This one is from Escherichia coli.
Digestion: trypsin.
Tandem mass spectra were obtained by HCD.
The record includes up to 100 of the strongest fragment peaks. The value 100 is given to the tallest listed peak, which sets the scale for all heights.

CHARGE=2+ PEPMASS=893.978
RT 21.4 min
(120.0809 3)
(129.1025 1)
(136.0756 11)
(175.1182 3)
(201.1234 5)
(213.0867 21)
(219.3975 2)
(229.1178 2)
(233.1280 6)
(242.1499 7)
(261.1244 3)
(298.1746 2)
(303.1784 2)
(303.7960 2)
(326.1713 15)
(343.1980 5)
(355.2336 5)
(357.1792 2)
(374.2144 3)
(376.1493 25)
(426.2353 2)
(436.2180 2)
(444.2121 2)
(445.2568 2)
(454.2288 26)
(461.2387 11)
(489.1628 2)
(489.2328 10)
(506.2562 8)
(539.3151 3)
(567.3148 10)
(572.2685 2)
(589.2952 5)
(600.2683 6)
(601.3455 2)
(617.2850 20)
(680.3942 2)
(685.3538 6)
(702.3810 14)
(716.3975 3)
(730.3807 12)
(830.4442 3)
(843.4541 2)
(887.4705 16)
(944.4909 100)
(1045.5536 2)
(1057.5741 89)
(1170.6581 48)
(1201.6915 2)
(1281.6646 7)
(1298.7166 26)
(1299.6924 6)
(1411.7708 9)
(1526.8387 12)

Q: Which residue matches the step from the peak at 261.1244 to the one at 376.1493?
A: Here the gap is 115.0249, a match for aspartate (D) with its residue mass of 115.0269.

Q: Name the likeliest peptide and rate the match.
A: YPDLQIIGGNVATAAGAR
Confidence: 0.99

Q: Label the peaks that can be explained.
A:
* 136.0756 = immonium Y
* 175.1182 = y1
* 201.1234 = DL-CO internal
* 213.0867 = PD internal
* 229.1178 = DL internal
* 233.1280 = a2
* 242.1499 = LQ internal
* 261.1244 = b2
* 303.1784 = y3
* 326.1713 = PDL internal
* 343.1980 = VATA internal
* 355.2336 = LQI internal
* 357.1792 = DLQ internal
* 374.2144 = y4
* 376.1493 = b3
* 445.2568 = y5
* 454.2288 = PDLQ internal
* 461.2387 = a4
* 489.2328 = b4
* 567.3148 = PDLQI internal
* 589.2952 = a5
* 600.2683 = b5-NH3
* 617.2850 = b5
* 680.3942 = PDLQII internal
* 702.3810 = a6
* 716.3975 = y8
* 730.3807 = b6
* 830.4442 = y9
* 843.4541 = b7
* 887.4705 = y10
* 944.4909 = y11
* 1057.5741 = y12
* 1170.6581 = y13
* 1298.7166 = y14
* 1526.8387 = y16

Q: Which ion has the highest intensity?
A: m/z 944.4909 is labelled y11, which refers to the last 11 residues (GGNVATAAGAR), charge 1+.

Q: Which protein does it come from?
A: Inosine-5'-monophosphate dehydrogenase (guaB, P0ADG8), residues 268 to 285.